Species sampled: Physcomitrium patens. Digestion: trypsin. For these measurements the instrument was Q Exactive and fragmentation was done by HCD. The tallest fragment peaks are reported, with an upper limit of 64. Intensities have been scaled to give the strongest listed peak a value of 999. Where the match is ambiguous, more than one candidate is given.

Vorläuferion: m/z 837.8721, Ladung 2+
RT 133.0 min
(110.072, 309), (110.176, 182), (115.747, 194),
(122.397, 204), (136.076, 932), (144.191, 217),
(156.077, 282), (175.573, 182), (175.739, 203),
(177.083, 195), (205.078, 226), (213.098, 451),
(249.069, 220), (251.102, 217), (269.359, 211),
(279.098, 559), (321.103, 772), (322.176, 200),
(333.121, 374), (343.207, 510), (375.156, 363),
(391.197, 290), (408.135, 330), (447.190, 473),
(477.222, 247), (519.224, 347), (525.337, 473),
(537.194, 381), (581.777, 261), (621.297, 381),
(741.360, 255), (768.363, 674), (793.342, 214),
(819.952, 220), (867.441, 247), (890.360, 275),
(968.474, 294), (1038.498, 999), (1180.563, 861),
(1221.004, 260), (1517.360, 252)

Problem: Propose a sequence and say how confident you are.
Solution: YDESPDTVFYDAPR
Certainty: confident, 99%

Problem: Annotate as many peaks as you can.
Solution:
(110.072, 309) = n/a, (110.176, 182) = n/a, (115.747, 194) = n/a,
(122.397, 204) = n/a, (136.076, 932) = imm Y, (144.191, 217) = n/a,
(156.077, 282) = n/a, (175.573, 182) = n/a, (175.739, 203) = n/a,
(177.083, 195) = n/a, (205.078, 226) = n/a, (213.098, 451) = n/a,
(249.069, 220) = n/a, (251.102, 217) = a2, (269.359, 211) = n/a,
(279.098, 559) = b2, (321.103, 772) = n/a, (322.176, 200) = n/a,
(333.121, 374) = n/a, (343.207, 510) = y3, (375.156, 363) = n/a,
(391.197, 290) = n/a, (408.135, 330) = b3, (447.190, 473) = n/a,
(477.222, 247) = n/a, (519.224, 347) = n/a, (525.337, 473) = n/a,
(537.194, 381) = n/a, (581.777, 261) = y10-H2O++, (621.297, 381) = y5,
(741.360, 255) = n/a, (768.363, 674) = y6, (793.342, 214) = n/a,
(819.952, 220) = n/a, (867.441, 247) = y7, (890.360, 275) = n/a,
(968.474, 294) = y8, (1038.498, 999) = n/a, (1180.563, 861) = y10,
(1221.004, 260) = n/a, (1517.360, 252) = n/a

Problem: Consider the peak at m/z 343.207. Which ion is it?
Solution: For m/z 343.207, the assignment is y3: the last 3 residues (APR), charge 1+.

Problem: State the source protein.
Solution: Methyltransferase type 11 domain-containing protein (LOC112280289, A0A2K1KUZ1), residues 116 to 129.